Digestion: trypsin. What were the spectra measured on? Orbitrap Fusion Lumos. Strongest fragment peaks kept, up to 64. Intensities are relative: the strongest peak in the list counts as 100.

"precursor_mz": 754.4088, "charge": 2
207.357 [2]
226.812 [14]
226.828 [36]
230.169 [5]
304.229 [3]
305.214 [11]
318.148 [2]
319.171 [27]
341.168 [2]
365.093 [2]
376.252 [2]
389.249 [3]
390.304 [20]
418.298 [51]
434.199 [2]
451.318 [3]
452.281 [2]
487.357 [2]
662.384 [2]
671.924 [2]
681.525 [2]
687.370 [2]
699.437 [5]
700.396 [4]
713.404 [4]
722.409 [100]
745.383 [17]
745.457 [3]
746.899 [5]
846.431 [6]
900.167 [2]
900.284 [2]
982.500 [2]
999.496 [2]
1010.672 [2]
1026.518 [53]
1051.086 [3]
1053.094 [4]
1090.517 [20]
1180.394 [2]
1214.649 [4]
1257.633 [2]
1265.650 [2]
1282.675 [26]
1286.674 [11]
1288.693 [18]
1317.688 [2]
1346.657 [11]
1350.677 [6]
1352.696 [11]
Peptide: (+304.21)-LPM(+15.99)TPITDSGR (almost certain, 98%)
Theoretical neutral mass: 1506.8037 Da
Error: -0.4 ppm
Matched intensity: 60%
Backbone bonds with an ion: 5 of 10
Peak identities: {"precursor-CH4SO++": 722.409, "y10-CH4SO": 1026.518, "b1": 418.298, "y3": 319.171, "a1": 390.304, "y10": 1090.517, "y7": 745.383, "cleaved tag": 305.214, "y8": 846.431, "b4-CH4SO": 699.437, "y4": 434.199, "a2": 487.357, "b3": 662.384}